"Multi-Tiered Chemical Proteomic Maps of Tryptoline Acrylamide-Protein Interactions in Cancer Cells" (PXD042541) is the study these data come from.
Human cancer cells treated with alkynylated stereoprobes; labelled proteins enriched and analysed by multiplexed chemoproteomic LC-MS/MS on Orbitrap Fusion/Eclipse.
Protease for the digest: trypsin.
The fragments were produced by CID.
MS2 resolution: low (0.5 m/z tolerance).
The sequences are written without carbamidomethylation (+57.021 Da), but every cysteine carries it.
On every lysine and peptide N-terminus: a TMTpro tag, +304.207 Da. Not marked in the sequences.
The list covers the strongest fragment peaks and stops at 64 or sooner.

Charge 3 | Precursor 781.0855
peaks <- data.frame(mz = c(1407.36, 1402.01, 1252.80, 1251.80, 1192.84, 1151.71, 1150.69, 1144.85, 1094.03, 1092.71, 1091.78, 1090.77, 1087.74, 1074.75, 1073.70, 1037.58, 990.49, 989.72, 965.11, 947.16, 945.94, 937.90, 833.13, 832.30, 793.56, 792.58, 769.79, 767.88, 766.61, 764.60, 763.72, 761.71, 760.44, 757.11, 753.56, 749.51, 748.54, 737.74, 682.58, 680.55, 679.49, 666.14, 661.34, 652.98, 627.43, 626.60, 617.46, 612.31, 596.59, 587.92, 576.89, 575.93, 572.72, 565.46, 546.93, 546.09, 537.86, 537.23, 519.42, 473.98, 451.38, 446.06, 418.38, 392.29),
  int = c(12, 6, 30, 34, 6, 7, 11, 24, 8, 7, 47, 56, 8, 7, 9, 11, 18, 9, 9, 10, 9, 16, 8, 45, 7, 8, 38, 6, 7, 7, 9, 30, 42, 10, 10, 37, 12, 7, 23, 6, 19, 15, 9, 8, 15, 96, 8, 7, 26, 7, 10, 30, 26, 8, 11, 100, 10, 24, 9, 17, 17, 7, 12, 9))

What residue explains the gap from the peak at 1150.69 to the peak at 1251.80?
The distance between the peaks is 101.11, which fits the residue mass of threonine (T), 101.05.

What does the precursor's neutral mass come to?
Taking the proton mass 1.00728 off the m/z and then multiplying by 3 gives 2340.235 Da.

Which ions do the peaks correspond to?
mz,ion
451.38,y1 +K
565.46,y2 +N
679.49,y3 +N
792.58,y4 +L
1090.77,y7 +PSN
546.09,y7(2+)
596.59,y8(2+) +T
652.98,y9(2+) +L
392.29,b1 +S
748.54,b5
1037.58,b7 +CE
1150.69,b8 +L
575.93,b8(2+)
1251.80,b9 +T
626.60,b9(2+)
832.30,b13(2+)
945.94,b15(2+) +NN
1073.70,y7-NH3
617.46,b9-H2O(2+)
666.14,b10-H2O(2+)
766.61,b12-H2O(2+)
661.34,b4 or y3-H2O
680.55,y3 13C
1074.75,y7-NH3 13C
1091.78,y7 13C
1151.71,b8 13C
1252.80,b9 13C

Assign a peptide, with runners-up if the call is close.
- SPATSCELTPSNLNNK (confidence 0.99)